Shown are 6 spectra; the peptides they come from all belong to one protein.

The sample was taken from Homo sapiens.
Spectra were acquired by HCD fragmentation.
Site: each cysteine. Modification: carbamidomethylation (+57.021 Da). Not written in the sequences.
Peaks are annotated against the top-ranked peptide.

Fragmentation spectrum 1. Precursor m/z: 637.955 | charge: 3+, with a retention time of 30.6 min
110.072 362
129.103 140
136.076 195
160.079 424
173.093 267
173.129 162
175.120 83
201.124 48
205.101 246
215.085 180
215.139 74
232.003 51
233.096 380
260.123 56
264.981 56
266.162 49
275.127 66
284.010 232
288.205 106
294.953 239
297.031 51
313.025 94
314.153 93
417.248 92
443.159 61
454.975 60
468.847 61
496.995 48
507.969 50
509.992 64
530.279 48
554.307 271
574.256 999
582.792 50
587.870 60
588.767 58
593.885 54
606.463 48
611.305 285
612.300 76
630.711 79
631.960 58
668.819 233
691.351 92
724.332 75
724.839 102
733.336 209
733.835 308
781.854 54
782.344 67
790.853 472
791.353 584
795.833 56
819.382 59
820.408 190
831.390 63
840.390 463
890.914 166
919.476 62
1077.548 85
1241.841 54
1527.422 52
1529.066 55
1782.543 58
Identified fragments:
175.120,y1
288.205,y2
417.248,y3
554.307,y4
820.408,y6
919.476,y7
1077.548,y9
582.792,y10++
611.305,y11++
668.819,y12++
733.336,y13++
790.853,y14++
840.390,y15++
890.914,y16++
233.096,b2
530.279,y9-H2O++
724.332,y13-H2O++
781.854,y14-H2O++
782.344,y14-NH3++
831.390,y15-H2O++
215.085,b2-H2O
314.153,b3-H2O
205.101,a2
631.960,p-H2O+++
173.129,int(TV-CO)
201.124,int(TV)
275.127,int(HH)
110.072,H immonium
724.839,y13-H2O++ isotope
733.835,y13++ isotope
791.353,y14++ isotope
Candidate sequences: {"MTVDQ[Deamidated]DGSGTVEHHELR": "secure, 99%"}

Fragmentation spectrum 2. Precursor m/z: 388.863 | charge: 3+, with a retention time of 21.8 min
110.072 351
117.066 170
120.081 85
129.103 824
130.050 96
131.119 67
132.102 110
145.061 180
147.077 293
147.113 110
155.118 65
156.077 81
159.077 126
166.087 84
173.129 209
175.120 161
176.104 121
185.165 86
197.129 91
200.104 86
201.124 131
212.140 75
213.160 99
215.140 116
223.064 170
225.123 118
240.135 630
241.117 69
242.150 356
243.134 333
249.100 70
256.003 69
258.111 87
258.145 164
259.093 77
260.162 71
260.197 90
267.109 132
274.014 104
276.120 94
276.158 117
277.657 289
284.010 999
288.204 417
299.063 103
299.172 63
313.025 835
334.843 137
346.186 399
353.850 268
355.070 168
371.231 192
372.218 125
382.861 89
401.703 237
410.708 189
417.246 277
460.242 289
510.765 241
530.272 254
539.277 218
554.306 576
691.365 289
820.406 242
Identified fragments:
175.120,y1
288.204,y2
417.246,y3
554.306,y4
277.657,y4++
691.365,y5
346.186,y5++
820.406,y6
410.708,y6++
460.242,y7++
510.765,y8++
539.277,y9++
145.061,b2
401.703,y6-H2O++
530.272,y9-H2O++
117.066,a2
382.861,p-H2O+++
240.135,int(GTV-H2O)
258.145,int(GTV)
110.072,H immonium
Candidate sequences: {"SGTVEHHELR": "secure, 99%"}

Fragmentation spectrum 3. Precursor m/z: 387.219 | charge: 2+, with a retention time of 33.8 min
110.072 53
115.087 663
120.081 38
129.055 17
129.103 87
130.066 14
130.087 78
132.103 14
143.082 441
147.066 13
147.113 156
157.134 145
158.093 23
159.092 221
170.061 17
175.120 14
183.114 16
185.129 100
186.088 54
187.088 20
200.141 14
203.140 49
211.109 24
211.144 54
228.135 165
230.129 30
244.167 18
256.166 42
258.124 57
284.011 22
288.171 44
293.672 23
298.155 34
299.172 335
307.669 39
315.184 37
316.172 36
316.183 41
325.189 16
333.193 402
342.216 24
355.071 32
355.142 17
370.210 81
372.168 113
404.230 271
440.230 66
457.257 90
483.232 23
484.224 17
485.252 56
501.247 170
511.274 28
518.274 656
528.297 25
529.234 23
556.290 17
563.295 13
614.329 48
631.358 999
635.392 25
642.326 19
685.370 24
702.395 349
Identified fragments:
147.113,y1
333.193,y2
404.230,y3
518.274,y4
631.358,y5
316.183,y5++
702.395,y6
143.082,b2
256.166,b3
370.210,b4
129.103,y1-H2O
130.087,y1-NH3
315.184,y2-H2O
501.247,y4-NH3
614.329,y5-NH3
307.669,y5-NH3++
685.370,y6-NH3
115.087,a2
342.216,a4
157.134,int(AL-CO)
158.093,int(NA-CO)
185.129,int(AL)
186.088,int(NA)
200.141,int(LN-CO)
228.135,int(LN)
230.129,int(AW-CO)
258.124,int(AW)
299.172,int(ALN)
372.168,int(NAW)
485.252,int(LNAW)
159.092,W immonium
Candidate sequences: {"AALNAWK": "secure, 99%"}

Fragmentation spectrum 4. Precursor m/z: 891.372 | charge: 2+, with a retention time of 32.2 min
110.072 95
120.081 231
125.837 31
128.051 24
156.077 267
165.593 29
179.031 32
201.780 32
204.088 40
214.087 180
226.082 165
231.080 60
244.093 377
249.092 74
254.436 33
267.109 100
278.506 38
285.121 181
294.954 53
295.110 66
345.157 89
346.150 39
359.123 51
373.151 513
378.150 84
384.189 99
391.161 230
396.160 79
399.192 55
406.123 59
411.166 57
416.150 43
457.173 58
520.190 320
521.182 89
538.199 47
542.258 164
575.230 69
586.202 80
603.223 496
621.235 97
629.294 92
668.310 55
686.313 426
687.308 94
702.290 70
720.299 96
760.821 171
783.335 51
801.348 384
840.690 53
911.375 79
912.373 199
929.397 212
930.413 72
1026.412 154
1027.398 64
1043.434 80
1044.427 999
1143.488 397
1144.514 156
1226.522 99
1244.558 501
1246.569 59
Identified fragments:
156.077,y1
285.121,y2
384.189,y3
542.258,y5
629.294,y6
686.313,y7
801.348,y8
929.397,y9
1044.427,y10
1143.488,y11
1244.558,y12
244.093,b2
391.161,b3
538.199,b4
267.109,y2-H2O
668.310,y7-H2O
783.335,y8-H2O
912.373,y9-NH3
1026.412,y10-H2O
1027.398,y10-NH3
1226.522,y12-H2O
760.821,y14-H2O++
226.082,b2-H2O
373.151,b3-H2O
520.190,b4-H2O
621.235,b5-H2O
720.299,b6-H2O
231.080,int(M[Oxidation]T-H2O)
249.092,int(M[Oxidation]T)
295.110,int(FM[Oxidation])
359.123,int(DQD)
378.150,int(FM[Oxidation]T-H2O)
396.160,int(FM[Oxidation]T)
110.072,H immonium
120.081,F immonium
Candidate sequences: {"ENFM[Oxidation]TVDQDGSGTVEH": "secure, 99%"}

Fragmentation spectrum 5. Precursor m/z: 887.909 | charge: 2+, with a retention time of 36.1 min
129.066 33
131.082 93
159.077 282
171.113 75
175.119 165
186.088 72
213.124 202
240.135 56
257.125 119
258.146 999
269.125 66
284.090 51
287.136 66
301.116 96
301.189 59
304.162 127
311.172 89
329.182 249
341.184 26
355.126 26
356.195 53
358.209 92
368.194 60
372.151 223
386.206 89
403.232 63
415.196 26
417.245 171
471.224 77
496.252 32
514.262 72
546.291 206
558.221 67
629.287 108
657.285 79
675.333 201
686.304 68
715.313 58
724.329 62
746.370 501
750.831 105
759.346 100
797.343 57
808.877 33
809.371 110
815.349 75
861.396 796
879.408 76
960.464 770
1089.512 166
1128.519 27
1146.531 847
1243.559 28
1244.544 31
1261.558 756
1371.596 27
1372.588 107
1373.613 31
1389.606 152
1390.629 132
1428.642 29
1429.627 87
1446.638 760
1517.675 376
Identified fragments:
175.119,y1
304.162,y2
417.245,y3
546.291,y4
675.333,y5
746.370,y6
861.396,y7
960.464,y8
1089.512,y9
1146.531,y10
1261.558,y11
1389.606,y12
1446.638,y13
1517.675,y14
759.346,y14++
808.877,y15++
159.077,b2
258.146,b3
329.182,b4
386.206,b5
514.262,b6
629.287,b7
815.349,b9
287.136,y2-NH3
1128.519,y10-H2O
1371.596,y12-H2O
1372.588,y12-NH3
715.313,y13-NH3++
750.831,y14-NH3++
240.135,b3-H2O
311.172,b4-H2O
368.194,b5-H2O
496.252,b6-H2O
797.343,b9-H2O
131.082,a2
301.189,a4
358.209,a5
129.066,int(AG)
171.113,int(AV)
186.088,int(GQ)
257.125,int(AGQ)
301.116,int(GQD)
356.195,int(VAGQ)
372.151,int(AGQD)
Candidate sequences: {"SAVAGQDGEVDAEELQ[Deamidated]R": "secure, 99%"}

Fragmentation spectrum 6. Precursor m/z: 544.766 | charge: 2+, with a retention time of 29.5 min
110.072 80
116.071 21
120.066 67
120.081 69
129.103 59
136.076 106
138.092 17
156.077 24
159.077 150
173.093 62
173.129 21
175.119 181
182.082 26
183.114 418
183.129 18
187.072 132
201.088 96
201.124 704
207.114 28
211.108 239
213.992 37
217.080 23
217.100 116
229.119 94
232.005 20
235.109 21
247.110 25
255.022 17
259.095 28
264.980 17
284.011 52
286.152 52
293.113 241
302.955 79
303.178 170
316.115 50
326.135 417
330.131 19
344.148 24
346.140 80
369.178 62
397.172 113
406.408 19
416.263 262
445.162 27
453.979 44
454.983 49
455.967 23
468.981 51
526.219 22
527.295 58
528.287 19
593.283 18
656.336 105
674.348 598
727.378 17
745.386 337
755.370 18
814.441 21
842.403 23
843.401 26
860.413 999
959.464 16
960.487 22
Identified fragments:
175.119,y1
303.178,y2
416.263,y3
674.348,y5
745.386,y6
860.413,y7
229.119,b2
344.148,b3
286.152,y2-NH3
527.295,y4-H2O
656.336,y5-H2O
727.378,y6-H2O
842.403,y7-H2O
211.108,b2-H2O
326.135,b3-H2O
397.172,b4-H2O
526.219,b5-H2O
201.124,a2
159.077,int(DA-CO)
173.093,int(AE-CO)
187.072,int(DA)
201.088,int(AE)
259.095,int(EE)
316.115,int(DAE)
330.131,int(AEE)
Candidate sequences: {"EVDAEELQR": "secure, 99%"}

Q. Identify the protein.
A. Grancalcin (GCA, P28676).

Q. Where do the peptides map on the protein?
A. SAVAGQDGEVDAEELQR (59-75), EVDAEELQR (67-75), AALNAWK (119-125), ENFMTVDQDGSGTVEH (126-141), MTVDQDGSGTVEHHELR (129-145), SGTVEHHELR (136-145).

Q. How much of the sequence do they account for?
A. Sequence coverage is 20% (44 of 217 residues).